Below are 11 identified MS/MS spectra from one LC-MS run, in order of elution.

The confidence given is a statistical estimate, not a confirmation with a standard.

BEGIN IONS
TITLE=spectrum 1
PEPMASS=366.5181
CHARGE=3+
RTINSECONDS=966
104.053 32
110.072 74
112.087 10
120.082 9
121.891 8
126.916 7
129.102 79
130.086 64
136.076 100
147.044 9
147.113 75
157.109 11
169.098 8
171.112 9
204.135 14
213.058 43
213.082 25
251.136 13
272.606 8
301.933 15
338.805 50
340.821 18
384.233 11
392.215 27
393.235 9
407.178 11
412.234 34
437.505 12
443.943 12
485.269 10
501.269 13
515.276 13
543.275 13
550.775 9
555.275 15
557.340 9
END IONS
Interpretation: RPASMYSTGK
Reliability: 98%
Mods: none
Interpreted peaks:
147.113	y1
204.135	y2
392.215	y4
555.275	y5
412.234	b4
543.275	b5
129.102	y1-H2O
130.086	y1-NH3
384.233	a4
515.276	a5
169.098	internal PA
104.053	immonium M
112.087	immonium R-NH3
136.076	immonium Y

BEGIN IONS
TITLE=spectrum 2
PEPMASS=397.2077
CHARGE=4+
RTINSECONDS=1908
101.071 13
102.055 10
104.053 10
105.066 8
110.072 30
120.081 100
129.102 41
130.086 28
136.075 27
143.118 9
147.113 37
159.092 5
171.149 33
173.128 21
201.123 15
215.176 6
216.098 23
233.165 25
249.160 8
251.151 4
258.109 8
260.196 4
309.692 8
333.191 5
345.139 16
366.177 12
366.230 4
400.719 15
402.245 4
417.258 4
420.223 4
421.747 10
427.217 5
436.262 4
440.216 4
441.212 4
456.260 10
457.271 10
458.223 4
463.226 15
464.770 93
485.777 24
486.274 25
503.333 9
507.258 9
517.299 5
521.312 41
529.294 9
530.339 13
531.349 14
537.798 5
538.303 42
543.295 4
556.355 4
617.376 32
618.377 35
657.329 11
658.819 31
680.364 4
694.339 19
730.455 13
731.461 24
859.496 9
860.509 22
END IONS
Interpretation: VVAGSLRGDSHSSWK
Reliability: 99%
Mods: none | Organism: Mus musculus
Interpreted peaks:
147.113	y1
333.191	y2
420.223	y3
507.258	y4
366.177	y6^2
658.819	y12^2
694.339	y13^2
463.226	y13^3
129.102	y1-H2O
130.086	y1-NH3
171.149	a2
216.098	internal AGS
110.072	immonium H
159.092	immonium W

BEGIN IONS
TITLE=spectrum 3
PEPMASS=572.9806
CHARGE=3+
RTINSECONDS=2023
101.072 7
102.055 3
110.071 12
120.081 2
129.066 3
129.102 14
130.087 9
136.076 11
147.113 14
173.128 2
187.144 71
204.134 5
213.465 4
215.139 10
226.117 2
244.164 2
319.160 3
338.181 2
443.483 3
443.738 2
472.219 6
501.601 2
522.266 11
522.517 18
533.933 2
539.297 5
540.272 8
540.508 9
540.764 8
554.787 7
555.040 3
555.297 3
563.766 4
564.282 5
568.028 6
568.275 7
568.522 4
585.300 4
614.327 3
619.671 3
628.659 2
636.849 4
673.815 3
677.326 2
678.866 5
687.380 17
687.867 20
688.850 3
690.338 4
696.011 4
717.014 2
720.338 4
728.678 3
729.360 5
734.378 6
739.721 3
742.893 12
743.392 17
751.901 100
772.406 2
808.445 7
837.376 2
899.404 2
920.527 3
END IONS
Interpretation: TIETLRENSERQIK
Reliability: 90%
Mods: none | Organism: Mus musculus
Interpreted peaks:
147.113	y1
636.849	y10^2
687.380	y11^2
751.901	y12^2
501.601	y12^3
808.445	y13^2
539.297	y13^3
215.139	b2
129.102	y1-H2O
130.087	y1-NH3
678.866	y11-NH3^2
742.893	y12-H2O^2
187.144	a2
101.072	immonium Q
102.055	immonium E
743.392	y12-H2O^2 iso1

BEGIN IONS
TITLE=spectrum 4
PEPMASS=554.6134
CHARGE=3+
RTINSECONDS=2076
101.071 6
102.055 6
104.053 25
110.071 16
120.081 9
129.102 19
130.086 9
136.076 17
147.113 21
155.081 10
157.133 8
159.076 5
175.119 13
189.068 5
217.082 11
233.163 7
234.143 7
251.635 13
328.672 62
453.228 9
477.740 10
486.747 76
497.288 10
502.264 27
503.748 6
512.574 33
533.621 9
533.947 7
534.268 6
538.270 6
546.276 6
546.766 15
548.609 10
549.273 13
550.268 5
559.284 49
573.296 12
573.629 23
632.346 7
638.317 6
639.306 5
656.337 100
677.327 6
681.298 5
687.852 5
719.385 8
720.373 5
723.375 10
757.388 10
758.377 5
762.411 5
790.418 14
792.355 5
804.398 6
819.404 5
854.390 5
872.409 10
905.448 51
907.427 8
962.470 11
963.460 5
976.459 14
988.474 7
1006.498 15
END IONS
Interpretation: LFRSQSADTPGPTER
Reliability: 99%
Mods: none | Organism: Mus musculus
Interpreted peaks:
175.119	y1
502.264	y4
251.635	y4^2
559.284	y5
656.337	y6
328.672	y6^2
757.388	y7
872.409	y8
632.346	b5
719.385	b6
790.418	b7
905.448	b8
453.228	b8^2
1006.498	b9
503.748	b9^2
639.306	y6-NH3
988.474	b9-H2O
233.163	a2
548.609	precursor-H2O^3
155.081	internal PG
159.076	internal SA
217.082	internal DT
101.071	immonium Q
102.055	immonium E
120.081	immonium F

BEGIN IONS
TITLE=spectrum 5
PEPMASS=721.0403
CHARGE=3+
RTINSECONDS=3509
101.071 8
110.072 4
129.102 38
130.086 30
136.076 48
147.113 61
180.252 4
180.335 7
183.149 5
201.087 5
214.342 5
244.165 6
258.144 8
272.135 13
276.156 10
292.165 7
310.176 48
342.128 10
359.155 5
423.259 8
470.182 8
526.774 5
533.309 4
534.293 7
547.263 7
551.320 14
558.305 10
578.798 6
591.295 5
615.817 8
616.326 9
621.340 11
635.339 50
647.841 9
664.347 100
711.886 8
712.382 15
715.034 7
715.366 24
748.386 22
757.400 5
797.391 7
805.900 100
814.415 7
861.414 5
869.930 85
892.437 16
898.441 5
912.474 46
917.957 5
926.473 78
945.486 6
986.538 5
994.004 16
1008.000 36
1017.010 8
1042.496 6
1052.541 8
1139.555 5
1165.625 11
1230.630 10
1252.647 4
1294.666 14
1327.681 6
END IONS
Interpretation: RDFQPVREQIPEDQLYK
Reliability: 99%
Mods: none | Organism: Mus musculus
Interpreted peaks:
147.113	y1
310.176	y2
423.259	y3
551.320	y4
892.437	y7
945.486	y15^2
272.135	b2
547.263	b4
578.798	b9^2
635.339	b10^2
748.386	b12^2
805.900	b13^2
869.930	b14^2
926.473	b15^2
1008.000	b16^2
129.102	y1-H2O
130.086	y1-NH3
292.165	y2-H2O
533.309	y4-H2O
534.293	y4-NH3
994.004	y16-H2O^2
1139.555	b9-NH3
1252.647	b10-NH3
797.391	b13-NH3^2
861.414	b14-NH3^2
917.957	b15-NH3^2
715.034	precursor-H2O^3
715.366	precursor-NH3^3
342.128	internal PED
101.071	immonium Q
136.076	immonium Y
Probable second peptide in the scan: IPDEELRQALEK [z=2] - y2 276.156, b9 1052.541, b10 1165.625, y10 1230.630, b11 1294.666, y11 1327.681

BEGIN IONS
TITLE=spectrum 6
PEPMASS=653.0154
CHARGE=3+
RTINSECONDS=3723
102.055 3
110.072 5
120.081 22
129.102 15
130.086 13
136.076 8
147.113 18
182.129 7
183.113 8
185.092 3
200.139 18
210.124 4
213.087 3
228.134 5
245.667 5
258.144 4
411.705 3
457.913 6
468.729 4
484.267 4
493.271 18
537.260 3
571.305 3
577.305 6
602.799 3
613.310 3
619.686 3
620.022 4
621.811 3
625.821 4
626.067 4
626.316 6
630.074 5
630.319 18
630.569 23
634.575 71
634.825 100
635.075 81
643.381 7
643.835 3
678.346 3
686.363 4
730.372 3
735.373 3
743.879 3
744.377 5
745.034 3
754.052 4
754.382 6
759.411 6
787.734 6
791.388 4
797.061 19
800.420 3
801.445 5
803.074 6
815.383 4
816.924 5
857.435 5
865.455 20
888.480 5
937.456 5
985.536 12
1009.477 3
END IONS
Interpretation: QVPDTSVQETDRILVEK
Reliability: 90%
Mods: none | Organism: Mus musculus
Interpreted peaks:
147.113	y1
759.411	y13^2
816.924	y14^2
865.455	y15^2
577.305	y15^3
228.134	b2
735.373	b13^2
129.102	y1-H2O
130.086	y1-NH3
258.144	y2-H2O
210.124	b2-H2O
200.139	a2
102.055	immonium E

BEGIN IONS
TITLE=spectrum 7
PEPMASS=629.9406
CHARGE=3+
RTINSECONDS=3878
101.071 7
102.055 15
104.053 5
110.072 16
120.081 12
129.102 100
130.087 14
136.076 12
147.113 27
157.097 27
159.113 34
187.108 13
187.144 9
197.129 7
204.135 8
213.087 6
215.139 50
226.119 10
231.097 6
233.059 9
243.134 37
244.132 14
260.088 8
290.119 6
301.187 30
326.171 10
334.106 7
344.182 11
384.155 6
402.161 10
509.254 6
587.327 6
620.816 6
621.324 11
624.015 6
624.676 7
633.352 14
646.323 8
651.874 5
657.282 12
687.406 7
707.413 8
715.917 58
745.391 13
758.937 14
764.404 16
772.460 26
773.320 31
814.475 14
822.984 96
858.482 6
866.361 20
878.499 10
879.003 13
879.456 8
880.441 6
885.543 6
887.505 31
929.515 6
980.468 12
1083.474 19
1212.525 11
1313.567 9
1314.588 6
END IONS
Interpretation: GVSVCETECTDMGLRCGK
Reliability: 99%
Mods: none | Organism: Mus musculus
Interpreted peaks:
147.113	y1
204.135	y2
633.352	y6
980.468	y9
1083.474	y10
1212.525	y11
1313.567	y12
657.282	y12^2
773.320	y14^2
866.361	y16^2
157.097	b2
244.132	b3
130.087	y1-NH3
187.108	y2-NH3
290.119	y3-NH3
226.119	b3-H2O
129.102	a2
334.106	internal CET
102.055	immonium E
104.053	immonium M

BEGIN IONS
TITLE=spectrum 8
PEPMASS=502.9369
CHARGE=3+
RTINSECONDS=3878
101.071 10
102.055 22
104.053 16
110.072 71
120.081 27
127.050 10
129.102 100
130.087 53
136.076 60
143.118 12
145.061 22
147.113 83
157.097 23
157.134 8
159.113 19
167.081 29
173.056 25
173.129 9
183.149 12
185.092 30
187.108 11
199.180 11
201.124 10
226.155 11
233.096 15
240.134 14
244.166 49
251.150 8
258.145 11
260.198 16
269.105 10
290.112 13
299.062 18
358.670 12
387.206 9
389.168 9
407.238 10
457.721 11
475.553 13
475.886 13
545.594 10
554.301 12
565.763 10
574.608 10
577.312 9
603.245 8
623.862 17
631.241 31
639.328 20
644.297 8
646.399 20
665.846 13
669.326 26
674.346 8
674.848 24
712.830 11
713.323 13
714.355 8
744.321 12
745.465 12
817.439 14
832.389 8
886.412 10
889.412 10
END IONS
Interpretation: EMGGHHIVALCVLK
Reliability: 90%
Mods: none | Organism: Mus musculus
Interpreted peaks:
147.113	y1
260.198	y2
646.399	y6
745.465	y7
623.862	y12^2
129.102	y1-H2O
130.087	y1-NH3
631.241	b6-H2O
744.321	b7-H2O
457.721	b9-H2O^2
565.763	b11-H2O^2
102.055	a1
233.096	a2
290.112	a3
387.206	internal VALC
389.168	internal GGHH
104.053	immonium M
110.072	immonium H

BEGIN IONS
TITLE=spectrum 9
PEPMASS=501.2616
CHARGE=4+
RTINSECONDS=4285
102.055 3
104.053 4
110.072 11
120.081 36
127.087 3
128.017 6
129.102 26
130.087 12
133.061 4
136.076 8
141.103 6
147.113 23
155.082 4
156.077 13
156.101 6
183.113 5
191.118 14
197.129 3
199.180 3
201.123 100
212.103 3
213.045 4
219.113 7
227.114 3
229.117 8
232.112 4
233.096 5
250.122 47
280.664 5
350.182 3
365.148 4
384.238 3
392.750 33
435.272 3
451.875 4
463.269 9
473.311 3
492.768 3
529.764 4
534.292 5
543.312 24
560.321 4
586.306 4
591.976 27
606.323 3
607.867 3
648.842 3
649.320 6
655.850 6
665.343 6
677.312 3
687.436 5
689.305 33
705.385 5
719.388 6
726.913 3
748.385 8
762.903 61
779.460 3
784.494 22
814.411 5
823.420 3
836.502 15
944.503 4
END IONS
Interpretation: DISCLNRDPARVVVVDCK
Reliability: 90%
Mods: none | Organism: Mus musculus
Interpreted peaks:
147.113	y1
250.122	y2
365.148	y3
543.312	y10^2
591.976	y16^3
229.117	b2
129.102	y1-H2O
130.087	y1-NH3
232.112	y2-H2O
233.096	y2-NH3
201.123	a2
384.238	internal LNR

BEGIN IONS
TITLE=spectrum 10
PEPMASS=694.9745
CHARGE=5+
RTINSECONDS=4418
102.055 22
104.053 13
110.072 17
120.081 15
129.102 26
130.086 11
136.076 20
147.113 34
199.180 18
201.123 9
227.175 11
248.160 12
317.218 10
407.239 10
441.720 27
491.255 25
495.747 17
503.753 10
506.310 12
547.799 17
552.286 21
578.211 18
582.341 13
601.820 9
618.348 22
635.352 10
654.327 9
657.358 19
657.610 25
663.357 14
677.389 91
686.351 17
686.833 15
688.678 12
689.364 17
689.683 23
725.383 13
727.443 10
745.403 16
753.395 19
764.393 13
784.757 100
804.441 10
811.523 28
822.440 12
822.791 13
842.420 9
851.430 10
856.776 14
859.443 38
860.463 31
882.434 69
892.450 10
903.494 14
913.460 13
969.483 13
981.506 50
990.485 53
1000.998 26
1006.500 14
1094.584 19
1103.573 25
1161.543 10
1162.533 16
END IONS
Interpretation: GIHVVEEQNLPLVRSEDRPSSPQVSVAAVETK
Reliability: 90%
Mods: none
Interpreted peaks:
147.113	y1
248.160	y2
618.348	y6
804.441	y8
784.757	y22^3
822.440	y23^3
860.463	y24^3
407.239	b4
506.310	b5
635.352	b6
764.393	b7
892.450	b8
1006.500	b9
503.753	b9^2
856.776	b23^3
129.102	y1-H2O
130.086	y1-NH3
102.055	immonium E
110.072	immonium H

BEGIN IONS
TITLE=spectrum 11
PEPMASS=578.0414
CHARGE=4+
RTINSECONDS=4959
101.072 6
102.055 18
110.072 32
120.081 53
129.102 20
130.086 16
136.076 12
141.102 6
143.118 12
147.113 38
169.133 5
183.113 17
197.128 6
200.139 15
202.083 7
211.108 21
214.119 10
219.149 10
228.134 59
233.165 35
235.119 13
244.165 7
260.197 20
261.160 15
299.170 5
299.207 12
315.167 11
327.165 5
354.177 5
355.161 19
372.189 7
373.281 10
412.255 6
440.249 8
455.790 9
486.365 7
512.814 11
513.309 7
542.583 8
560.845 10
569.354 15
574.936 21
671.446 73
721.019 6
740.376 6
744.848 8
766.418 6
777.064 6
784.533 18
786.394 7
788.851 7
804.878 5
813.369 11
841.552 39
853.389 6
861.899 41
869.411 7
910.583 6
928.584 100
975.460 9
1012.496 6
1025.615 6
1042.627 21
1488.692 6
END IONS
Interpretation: IFVGGIPHNCGETELREYFK
Reliability: 90%
Mods: none | Organism: Mus musculus
Interpreted peaks:
147.113	y1
1488.692	y12
744.848	y12^2
813.369	y13^2
542.583	y13^3
861.899	y14^2
574.936	y14^3
975.460	y17^2
261.160	b2
129.102	y1-H2O
130.086	y1-NH3
853.389	y14-NH3^2
233.165	a2
214.119	internal VGG
102.055	immonium E
110.072	immonium H
120.081	immonium F
136.076	immonium Y
Probable second peptide in the scan: LNSGLGQLILK [z=2] - b2 228.134, y2 260.197, b3 315.167, b4 372.189, y3 373.281, y4 486.365, y6 671.446, y7 784.533, y8 841.552, y9 928.584, y10 1042.627

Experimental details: In terms of species, the sample is from Mus musculus. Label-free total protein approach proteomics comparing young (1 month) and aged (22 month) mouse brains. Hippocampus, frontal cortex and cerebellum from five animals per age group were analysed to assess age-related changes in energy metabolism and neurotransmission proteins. Recorded for this sample: strain: C57BL/10J; extract: SDS lysate, MED FASP LysC and trypsin digest. The proteins underwent trypsin digestion. Precursors were fragmented using HCD; instrument: Q Exactive HF.